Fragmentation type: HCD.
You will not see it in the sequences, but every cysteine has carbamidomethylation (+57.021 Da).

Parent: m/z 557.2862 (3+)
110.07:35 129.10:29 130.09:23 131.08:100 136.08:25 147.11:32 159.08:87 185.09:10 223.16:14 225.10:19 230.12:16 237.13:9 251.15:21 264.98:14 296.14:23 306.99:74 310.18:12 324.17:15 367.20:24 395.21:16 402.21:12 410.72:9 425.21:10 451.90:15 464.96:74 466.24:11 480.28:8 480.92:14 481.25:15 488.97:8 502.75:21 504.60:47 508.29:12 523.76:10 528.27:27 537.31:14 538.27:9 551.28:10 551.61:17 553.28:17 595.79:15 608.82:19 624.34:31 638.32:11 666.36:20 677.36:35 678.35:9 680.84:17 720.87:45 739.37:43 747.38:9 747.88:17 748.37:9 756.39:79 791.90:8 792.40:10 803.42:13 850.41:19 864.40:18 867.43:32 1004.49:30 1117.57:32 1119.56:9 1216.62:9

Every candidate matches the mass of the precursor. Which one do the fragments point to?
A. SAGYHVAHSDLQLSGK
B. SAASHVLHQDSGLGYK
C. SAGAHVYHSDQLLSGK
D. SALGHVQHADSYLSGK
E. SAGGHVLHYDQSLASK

Candidate B. b and y ions matched: 5 for A, 26 for B, 4 for C, 5 for D and 5 for E.

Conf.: 0.99
Assigned peaks:
  110.07 immonium H
  129.10 y1-H2O
  130.09 y1-NH3
  131.08 a2
  136.08 immonium Y
  147.11 y1
  159.08 b2
  223.16 int. LH-CO
  225.10 int. SH
  230.12 b3
  237.13 int. HV
  251.15 int. LH
  296.14 int. ASH
  310.18 y2
  324.17 int. SHV
  367.20 y3
  395.21 int. ASHV
  402.21 b8++
  425.21 y8-H2O++
  466.24 b9++
  480.28 y4
  480.92 y13+++
  481.25 y13+++ isotope
  502.75 y9++
  504.60 y14+++
  523.76 b10++
  528.27 y15+++
  537.31 y5
  551.28 p-H2O+++
  551.61 p-NH3+++
  553.28 b6
  595.79 b12++
  608.82 y11++
  624.34 y6
  666.36 b7
  677.36 y12++
  680.84 b14++
  720.87 y13++
  739.37 y7
  747.38 y14-H2O++
  747.88 y14-NH3++
  756.39 y14++
  791.90 y15++
  792.40 y15++ isotope
  803.42 b8
  850.41 y8-NH3
  867.43 y8
  1004.49 y9
  1117.57 y10